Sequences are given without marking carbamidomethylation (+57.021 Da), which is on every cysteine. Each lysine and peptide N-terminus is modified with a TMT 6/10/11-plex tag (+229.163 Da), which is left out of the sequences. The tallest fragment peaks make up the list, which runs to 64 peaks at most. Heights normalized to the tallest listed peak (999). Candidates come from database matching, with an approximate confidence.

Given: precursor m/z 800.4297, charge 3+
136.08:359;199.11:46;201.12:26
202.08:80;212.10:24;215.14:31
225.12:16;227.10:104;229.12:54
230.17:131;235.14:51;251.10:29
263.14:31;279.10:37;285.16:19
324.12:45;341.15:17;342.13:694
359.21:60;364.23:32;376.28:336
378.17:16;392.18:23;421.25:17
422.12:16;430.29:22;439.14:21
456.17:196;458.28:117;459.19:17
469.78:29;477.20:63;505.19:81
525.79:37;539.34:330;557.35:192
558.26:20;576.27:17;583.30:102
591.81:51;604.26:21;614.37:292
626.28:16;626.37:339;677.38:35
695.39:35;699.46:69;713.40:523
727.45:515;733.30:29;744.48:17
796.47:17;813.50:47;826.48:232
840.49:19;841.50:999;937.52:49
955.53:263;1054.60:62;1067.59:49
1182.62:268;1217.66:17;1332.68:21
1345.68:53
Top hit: EVVGINPEDYVELSSYK (more likely than not) or EVVGINPEDYVEISSYK (less likely)
These differ only by I and L, which have the same mass.
Precursor neutral mass: 2398.267 Da
Peaks accounted for under the best match: 136.08: immonium Y, 199.11: internal PE-CO, 201.12: internal LS, 212.10: internal NP, 227.10: internal PE, 229.12: internal VE, 230.17: tag ion, 235.14: internal YV-CO, 251.10: internal SY, 263.14: internal YV, 279.10: internal DY, 285.16: internal GIN, 324.12: internal PED-H2O, 341.15: internal NPE, 342.13: internal PED, 359.21: b1, 376.28: y1, 378.17: internal DYV, 392.18: internal YVE, 430.29: a2, 456.17: internal NPED, 458.28: b2, 505.19: internal PEDY, 539.34: y2, 557.35: b3, 604.26: internal PEDYV, 614.37: b4, 626.37: y3, 695.39: y4-H2O, 699.46: a5, 713.40: y4, 727.45: b5, 733.30: internal PEDYVE, 813.50: a6, 826.48: y5, 841.50: b6, 937.52: y6-H2O, 955.53: y6, 1054.60: y7, 1067.59: b8, 1182.62: b9, 1217.66: y8, 1332.68: y9, 1345.68: b10

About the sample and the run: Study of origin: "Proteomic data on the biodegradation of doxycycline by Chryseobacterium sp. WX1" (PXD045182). The sample analysed here came from Chryseobacterium sp. P567. Conditions of this sample: strain: WX1; material: cells; time: 24 h; medium: doxycycline degradation medium. Protease used: trypsin. Mass spectrometer: Orbitrap Exploris 480. Fragmentation method: HCD.